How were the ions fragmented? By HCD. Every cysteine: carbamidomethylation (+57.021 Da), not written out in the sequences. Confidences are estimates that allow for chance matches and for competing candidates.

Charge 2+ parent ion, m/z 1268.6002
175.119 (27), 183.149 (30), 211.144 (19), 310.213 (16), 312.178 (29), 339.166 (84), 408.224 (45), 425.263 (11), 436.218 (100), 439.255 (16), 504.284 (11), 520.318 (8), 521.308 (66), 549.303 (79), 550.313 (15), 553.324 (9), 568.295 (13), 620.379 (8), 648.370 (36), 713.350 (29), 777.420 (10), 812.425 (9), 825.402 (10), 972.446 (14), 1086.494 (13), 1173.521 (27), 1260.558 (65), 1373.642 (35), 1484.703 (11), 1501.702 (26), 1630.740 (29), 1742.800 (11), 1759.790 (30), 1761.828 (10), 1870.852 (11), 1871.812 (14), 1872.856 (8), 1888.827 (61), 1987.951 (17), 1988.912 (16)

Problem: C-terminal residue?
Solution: Arginine, R.

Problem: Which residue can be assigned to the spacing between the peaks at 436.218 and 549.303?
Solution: Taking the difference yields 113.085, in agreement with leucine or isoleucine (L/I), residue mass 113.084.

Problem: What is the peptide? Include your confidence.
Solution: (pyro)-QLNPLVEEEQLSSNCVCQIHR
Estimated probability: 99%

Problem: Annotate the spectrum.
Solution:
175.12 → y(1)
312.18 → y(2)
425.26 → y(3)
553.32 → y(4)
713.35 → y(5)
812.43 → y(6)
972.45 → y(7)
1086.49 → y(8)
1173.52 → y(9)
1260.56 → y(10)
1373.64 → y(11)
1501.70 → y(12)
1630.74 → y(13)
1759.79 → y(14)
1888.83 → y(15)
339.17 → b(3)
436.22 → b(4)
549.30 → b(5)
648.37 → b(6)
777.42 → b(7)
1871.81 → y(15)-17
408.22 → a(4)
521.31 → a(5)
620.38 → a(6)
183.15 → PL-28 internal
211.14 → PL internal
310.21 → PLV internal
439.26 → PLVE internal
568.30 → PLVEE internal